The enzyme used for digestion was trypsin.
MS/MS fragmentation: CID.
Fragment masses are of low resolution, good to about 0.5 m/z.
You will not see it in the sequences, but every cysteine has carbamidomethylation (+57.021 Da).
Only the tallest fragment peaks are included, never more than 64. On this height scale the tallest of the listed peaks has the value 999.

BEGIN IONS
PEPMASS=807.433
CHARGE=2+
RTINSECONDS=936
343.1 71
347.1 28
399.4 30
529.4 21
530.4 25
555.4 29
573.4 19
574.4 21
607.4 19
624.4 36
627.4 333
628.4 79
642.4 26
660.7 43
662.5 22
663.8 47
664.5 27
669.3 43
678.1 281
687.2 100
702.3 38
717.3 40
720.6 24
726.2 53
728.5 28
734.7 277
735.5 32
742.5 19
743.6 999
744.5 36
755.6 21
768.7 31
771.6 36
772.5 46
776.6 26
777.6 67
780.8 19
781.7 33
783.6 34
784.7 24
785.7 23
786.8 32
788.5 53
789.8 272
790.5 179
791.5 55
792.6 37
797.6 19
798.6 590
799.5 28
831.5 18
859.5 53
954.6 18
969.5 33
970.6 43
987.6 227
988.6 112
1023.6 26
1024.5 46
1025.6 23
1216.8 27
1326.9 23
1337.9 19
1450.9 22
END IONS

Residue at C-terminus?
It is lysine (K).

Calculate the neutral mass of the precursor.
1612.851 Da, where the mass equals 2 times (m/z − 1.00728).

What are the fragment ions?
precursor-H2O++ = 798.6, b5 = 627.4, b12++ = 678.1, b13++ = 734.7, y9 = 987.6, y9 M+1 = 988.6, b5 M+1 = 628.4, b9-NH3 = 1024.5, y9-NH3 = 970.6, y7 = 717.3, b6 = 783.6, y9-H2O = 969.5, b3 = 399.4, y5-H2O = 555.4, y6-H2O = 642.4, b9-H2O = 1023.6, b9-NH3 M+1 = 1025.6, b13-NH3 = 1450.9, a6 = 755.6, y5 = 573.4, b8 = 954.6

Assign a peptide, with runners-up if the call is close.
LRELDRNGSPSEIK (0.99)

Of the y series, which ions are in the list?
y5, y7 and y9.